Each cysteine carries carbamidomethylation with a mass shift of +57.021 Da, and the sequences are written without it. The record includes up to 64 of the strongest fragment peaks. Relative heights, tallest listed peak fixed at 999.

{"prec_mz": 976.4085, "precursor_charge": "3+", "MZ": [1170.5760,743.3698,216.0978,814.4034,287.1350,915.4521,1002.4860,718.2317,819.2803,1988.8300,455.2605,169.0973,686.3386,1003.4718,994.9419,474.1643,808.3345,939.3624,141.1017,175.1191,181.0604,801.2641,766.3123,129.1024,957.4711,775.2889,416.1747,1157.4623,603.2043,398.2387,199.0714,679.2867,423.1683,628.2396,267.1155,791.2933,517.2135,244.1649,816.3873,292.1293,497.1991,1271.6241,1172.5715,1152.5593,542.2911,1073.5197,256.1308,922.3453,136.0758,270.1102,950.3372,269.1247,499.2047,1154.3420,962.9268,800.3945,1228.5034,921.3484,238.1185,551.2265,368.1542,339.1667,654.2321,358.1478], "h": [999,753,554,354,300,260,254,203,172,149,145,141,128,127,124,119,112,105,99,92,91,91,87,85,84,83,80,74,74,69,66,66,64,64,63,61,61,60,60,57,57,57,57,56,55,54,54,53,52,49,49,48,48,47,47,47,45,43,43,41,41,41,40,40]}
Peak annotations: y2 = 244.16, y4 = 398.24, y5 = 455.26, y6 = 542.29, y8 = 686.34, y9 = 743.37, y10 = 814.40, y11 = 915.45, y12 = 1002.49, y13 = 1073.52, y14 = 1170.58, y15 = 1271.62, y22 = 1988.83, b3 = 423.17, b5 = 551.23, b7 = 679.29, b8 = 808.33, b9 = 939.36, y1-H2O = 129.10, y14-H2O = 1152.56, b8-NH3 = 791.29, b9-H2O = 921.35, b9-NH3 = 922.35, a2 = 267.12, internal-PA-CO = 141.10, internal-PA = 169.10, internal-PAS-H2O = 238.12, internal-PAS = 256.13, internal-TAGG = 287.14, internal-YQ = 292.13, internal-PGGM[+15.9949]D = 474.16, internal-PGGM[+15.9949]DE = 603.20, imm Y = 136.08
Top hit: MYQGAGAEMPGGM[+15.9949]DEDTPASTAGGSSGPGPK, 0.98
Formula: C118H183N33O48S3
Precursor mass error: -0.6 ppm
Share of listed intensity explained: 65%
Bonds covered: 17 of 30
Protein match: Uncharacterized protein (LOC100827922, I1H6Y3)
Neutral mass: 2926.204 Da
Residues whose order the peaks leave open: M1-Q3, G4-A5, G6-A7, P10-D16, G24-S25, P28-G29, P30-K31

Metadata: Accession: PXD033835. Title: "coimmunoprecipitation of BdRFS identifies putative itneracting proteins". Taxonomy: Brachypodium distachyon. Sample details: material: leaf; health: healthy; extract: co-immunoprecipitation eluate, in-gel trypsin digest. Proteins were subjected to digestion with trypsin. Mass spectrometer: Q Exactive HF. Charge deconvolution was applied to those fragments whose charge was readable.